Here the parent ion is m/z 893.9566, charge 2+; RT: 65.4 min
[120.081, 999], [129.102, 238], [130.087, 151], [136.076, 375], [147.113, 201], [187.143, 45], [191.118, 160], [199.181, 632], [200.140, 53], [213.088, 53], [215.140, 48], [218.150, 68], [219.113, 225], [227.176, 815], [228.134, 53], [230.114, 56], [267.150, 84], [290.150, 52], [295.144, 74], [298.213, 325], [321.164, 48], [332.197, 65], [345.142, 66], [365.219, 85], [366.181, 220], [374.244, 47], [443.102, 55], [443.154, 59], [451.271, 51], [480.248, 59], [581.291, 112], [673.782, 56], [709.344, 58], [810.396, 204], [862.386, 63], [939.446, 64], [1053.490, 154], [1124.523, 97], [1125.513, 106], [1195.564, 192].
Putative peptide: LLAFFAANETQTDFAK (99%)
Modified residues: none | Molecular formula: C83H123N19O25 | Bond coverage: 12 of 15 | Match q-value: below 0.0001 | Observed mass: 1785.899 Da | Residues whose order the peaks leave open: T10-Q11
Peak labels: 147.113 = y1 +K; 218.150 = y2 +A; 365.219 = y3 +F; 480.248 = y4 +D; 581.291 = y5 +T; 810.396 = y7 +TQ; 939.446 = y8 +E; 1053.490 = y9 +N; 1124.523 = y10 +A; 1195.564 = y11 +A; 227.176 = b2 +LL; 298.213 = b3 +A; 129.102 = y1-H2O; 130.087 = y1-NH3; 200.140 = y2-H2O; 199.181 = a2; 191.118 = AF-CO internal; 219.113 = AF internal; 230.114 = TQ internal; 267.150 = FF-CO internal; 290.150 = FAA internal; 295.144 = FF internal; 332.197 = LAF internal; 345.142 = NET internal; 366.181 = AFF internal; 120.081 = Imm-F

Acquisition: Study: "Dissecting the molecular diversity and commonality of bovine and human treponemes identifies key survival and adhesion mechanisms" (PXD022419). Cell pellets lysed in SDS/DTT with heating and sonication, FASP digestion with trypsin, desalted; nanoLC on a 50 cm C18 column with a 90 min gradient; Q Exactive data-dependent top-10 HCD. Sample details: material: cell pellet. Digestion of the proteins employed trypsin. Instrument: Q Exactive.